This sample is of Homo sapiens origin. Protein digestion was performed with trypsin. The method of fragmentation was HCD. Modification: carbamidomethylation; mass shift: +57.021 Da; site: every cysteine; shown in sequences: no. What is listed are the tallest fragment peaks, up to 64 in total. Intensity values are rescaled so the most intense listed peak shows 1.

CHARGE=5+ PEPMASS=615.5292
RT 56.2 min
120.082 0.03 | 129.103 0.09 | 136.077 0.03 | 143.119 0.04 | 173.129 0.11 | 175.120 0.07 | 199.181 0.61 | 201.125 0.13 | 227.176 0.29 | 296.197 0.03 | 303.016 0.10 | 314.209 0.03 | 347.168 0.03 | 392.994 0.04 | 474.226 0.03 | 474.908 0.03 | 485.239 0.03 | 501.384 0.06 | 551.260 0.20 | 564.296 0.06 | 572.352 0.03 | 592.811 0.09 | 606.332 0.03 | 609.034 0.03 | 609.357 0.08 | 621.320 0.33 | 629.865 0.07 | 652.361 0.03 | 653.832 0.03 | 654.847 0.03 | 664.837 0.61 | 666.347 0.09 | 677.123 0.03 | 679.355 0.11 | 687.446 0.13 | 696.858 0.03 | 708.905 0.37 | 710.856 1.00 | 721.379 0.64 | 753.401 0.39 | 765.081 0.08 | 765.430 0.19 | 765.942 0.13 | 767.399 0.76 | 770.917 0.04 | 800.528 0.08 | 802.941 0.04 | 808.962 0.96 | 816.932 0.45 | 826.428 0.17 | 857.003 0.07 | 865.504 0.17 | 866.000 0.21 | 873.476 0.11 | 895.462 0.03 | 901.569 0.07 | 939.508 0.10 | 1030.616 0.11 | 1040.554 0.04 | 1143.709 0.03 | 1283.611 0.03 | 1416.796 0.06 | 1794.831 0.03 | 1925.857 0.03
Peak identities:
- b12^2+, 710.856
- b13^2+, 767.399
- y14^2+, 721.379
- y13^2+, 664.837
- b14^2+, 816.932
- y12^2+, 621.320
- y5, 551.260
- y7, 826.428
- internal LS, 201.125
- internal LS-28, 173.129
- b15^2+, 873.476
- y6, 679.355
- y8, 939.508
- y11^2+, 592.811
- y1, 175.120
- y10^2+, 564.296
- y9, 1040.554
- y15^2+, 770.917
- b11^2+, 653.832
- imm F, 120.082
- y3, 347.168
Best candidate: SDMDLRRTLFANIVLSGGSTLFKGFGDR
Match probability: 90%
Elemental formula: C135H217N39O41S
Calculated monoisotopic mass: 3072.5815 Da
Mass error: +9.1 ppm
Share of listed intensity explained: 50%
Bond coverage: 15 of 27
Protein: Beta-centractin (ACTR1B, P42025)
Protein positions: 286-313
Protein's organism: Homo sapiens
Precursor neutral mass: 3072.610 Da